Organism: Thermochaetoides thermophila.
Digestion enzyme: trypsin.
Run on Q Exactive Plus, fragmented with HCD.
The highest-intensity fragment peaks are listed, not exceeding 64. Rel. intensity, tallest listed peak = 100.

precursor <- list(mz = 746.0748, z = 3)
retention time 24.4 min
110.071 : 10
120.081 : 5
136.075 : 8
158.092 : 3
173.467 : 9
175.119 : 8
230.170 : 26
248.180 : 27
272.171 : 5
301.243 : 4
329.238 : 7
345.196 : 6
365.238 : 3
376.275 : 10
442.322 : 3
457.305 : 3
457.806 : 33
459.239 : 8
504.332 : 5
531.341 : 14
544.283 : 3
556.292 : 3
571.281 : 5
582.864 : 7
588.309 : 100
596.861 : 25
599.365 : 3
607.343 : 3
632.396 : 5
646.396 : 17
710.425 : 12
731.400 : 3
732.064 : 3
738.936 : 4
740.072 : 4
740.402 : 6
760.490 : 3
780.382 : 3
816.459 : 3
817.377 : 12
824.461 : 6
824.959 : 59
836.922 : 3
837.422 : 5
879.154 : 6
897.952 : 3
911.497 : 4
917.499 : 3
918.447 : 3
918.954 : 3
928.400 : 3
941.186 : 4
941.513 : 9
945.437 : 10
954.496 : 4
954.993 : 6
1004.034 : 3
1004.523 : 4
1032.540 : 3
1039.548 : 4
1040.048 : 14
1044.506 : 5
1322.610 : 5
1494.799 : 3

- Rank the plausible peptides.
  (+229.16)-VIK(+229.16)DFMVQGGDPTGTGR (99%)

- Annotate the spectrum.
  588.309 is y6, 824.959 is b11^2+, 457.806 is b4^2+, 230.170 is whole tag, 596.861 is b6^2+, 646.396 is b7^2+, 531.341 is b5^2+, 710.425 is b8^2+, 817.377 is y9, 945.437 is y10, 175.119 is y1, 329.238 is b1, 740.402 is precursor-NH3^3+, 954.993 is y16^2+ 13C, 1044.506 is y11, 1322.610 is y13, 120.081 is immonium F, 571.281 is y6-NH3, 738.936 is b9^2+, 954.496 is y16^2+, 301.243 is a1, 740.072 is precursor-H2O^3+, 442.322 is b2, 897.952 is y15^2+, 158.092 is y1-NH3

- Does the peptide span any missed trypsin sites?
  1 in total, after K3.